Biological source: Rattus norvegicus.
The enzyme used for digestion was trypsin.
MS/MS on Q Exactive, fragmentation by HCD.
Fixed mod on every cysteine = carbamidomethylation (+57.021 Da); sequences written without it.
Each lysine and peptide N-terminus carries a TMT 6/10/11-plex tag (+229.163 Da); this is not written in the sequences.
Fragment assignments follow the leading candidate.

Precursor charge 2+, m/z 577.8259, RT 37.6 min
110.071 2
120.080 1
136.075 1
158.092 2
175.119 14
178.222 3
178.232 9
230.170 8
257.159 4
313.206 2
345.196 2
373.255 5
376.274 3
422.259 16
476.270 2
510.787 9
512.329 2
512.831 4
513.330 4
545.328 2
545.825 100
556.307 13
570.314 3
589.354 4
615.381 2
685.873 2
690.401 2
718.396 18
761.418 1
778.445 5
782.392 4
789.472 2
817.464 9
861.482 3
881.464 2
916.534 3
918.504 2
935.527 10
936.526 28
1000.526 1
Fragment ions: 136.075 -> immonium Y | 158.092 -> y1-NH3 | 175.119 -> y1 | 230.170 -> whole tag | 257.159 -> y2-NH3 | 373.255 -> y3 | 476.270 -> b2-CH4SO | 545.825 -> prec-CH4SO 2+ | 589.354 -> b3-CH4SO | 615.381 -> y5 | 718.396 -> b4-CH4SO | 761.418 -> y6-NH3 | 778.445 -> y6 | 782.392 -> b4 | 817.464 -> b5-CH4SO | 881.464 -> b5 | 916.534 -> b6-CH4SO
Proposed sequence: M(+15.99)YLEVVR - 90%
Mods: oxidation on M1; Theoretical neutral mass: 1153.6368 Da; Matched intensity: 60%; Backbone bonds with an ion: 5 of 6; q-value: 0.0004